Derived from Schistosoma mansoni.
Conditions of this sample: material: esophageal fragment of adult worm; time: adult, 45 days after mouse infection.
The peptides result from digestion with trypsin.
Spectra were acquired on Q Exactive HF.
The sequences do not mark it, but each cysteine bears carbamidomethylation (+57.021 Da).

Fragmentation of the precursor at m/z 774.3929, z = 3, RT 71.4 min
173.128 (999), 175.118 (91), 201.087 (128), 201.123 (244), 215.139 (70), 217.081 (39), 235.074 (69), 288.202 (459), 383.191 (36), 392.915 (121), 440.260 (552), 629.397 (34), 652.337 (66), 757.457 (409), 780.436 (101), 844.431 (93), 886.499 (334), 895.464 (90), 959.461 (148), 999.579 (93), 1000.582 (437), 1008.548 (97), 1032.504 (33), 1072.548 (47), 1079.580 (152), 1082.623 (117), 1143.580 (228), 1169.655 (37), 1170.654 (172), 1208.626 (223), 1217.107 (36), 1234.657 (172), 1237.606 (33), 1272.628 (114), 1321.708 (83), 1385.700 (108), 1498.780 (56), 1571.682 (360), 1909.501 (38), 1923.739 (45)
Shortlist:
1) TVTDTGFTLLEALDKM[Oxidation]EPPAR, probability 99%
Mods: oxidation on M16
Elemental formula: C101H165N25O35S
Theoretical neutral mass: 2320.1621 Da
Mass error: -2.2 ppm
Bonds covered: 10 of 20
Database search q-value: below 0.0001
Observed mass: 2320.157 Da
Residues the ladder does not order: T1-V2, T3-T8, K15-E17, P18-A20
Explained peaks:
* 175.12 = y1
* 440.26 = y4
* 844.43 = y7
* 959.46 = y8
* 1072.55 = y9
* 1143.58 = y10
* 1272.63 = y11
* 1385.70 = y12
* 1498.78 = y13
* 201.12 = b2
* 652.34 = y6-64
* 780.44 = y7-64
* 895.46 = y8-64
* 1008.55 = y9-64
* 1079.58 = y10-64
* 1208.63 = y11-64
* 1321.71 = y12-64
* 173.13 = a2
Probable co-eluting peptide: AEISM[Oxidation]LEGAILDIR (2+), giving b2 201.09, y2 288.20, y5 629.40, y7 757.46, y8 886.50, y9 999.58